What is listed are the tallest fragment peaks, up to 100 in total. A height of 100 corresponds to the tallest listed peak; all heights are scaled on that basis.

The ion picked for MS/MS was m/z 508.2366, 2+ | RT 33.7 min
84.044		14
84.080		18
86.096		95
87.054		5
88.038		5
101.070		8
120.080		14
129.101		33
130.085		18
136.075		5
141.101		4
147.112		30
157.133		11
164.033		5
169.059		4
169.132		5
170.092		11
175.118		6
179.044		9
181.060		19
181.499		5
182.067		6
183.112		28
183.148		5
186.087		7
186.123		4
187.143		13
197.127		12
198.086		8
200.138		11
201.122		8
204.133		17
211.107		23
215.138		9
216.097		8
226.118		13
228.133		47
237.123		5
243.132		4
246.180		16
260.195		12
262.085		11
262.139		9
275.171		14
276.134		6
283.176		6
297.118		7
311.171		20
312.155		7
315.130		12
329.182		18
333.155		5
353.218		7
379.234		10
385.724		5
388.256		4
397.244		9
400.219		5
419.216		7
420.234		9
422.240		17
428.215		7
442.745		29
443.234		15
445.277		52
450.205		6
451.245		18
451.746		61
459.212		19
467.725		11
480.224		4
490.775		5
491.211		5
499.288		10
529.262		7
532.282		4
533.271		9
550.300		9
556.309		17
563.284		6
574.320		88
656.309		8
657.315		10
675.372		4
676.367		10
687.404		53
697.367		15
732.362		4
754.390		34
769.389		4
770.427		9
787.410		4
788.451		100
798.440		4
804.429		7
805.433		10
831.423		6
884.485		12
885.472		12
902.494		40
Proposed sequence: NM(ox)GFQFAGK
Conf.: 90%
Monoisotopic mass: 1014.4593 Da
Precursor mass error: -0.6 ppm
Matched intensity: 19%
Cleavages seen: 7 of 8
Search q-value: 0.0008
What each peak is:
| m/z | ion |
|---|---|
| 147.112 | y1 |
| 204.133 | y2 |
| 275.171 | y3 |
| 422.240 | y4 |
| 550.300 | y5 |
| 697.367 | y6 |
| 754.390 | y7 |
| 262.085 | b2 |
| 129.101 | y1-H2O |
| 130.085 | y1-NH3 |
| 186.123 | y2-H2O |
| 533.271 | y5-NH3 |
| 198.086 | b2-CH4SO |
| 87.054 | a1 |
| 84.044 | immonium Q-NH3 |
| 84.080 | immonium K-NH3 |
| 101.070 | immonium Q |
| 120.080 | immonium F |

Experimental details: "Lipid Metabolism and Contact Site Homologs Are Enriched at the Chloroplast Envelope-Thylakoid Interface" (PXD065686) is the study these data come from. The material is from Lathyrus oleraceus. Conditions of this sample: material: chloroplast membrane fraction; extract: sucrose gradient membrane fraction, in-gel tryptic digest. Proteolysis: trypsin. Instrument: Orbitrap Eclipse.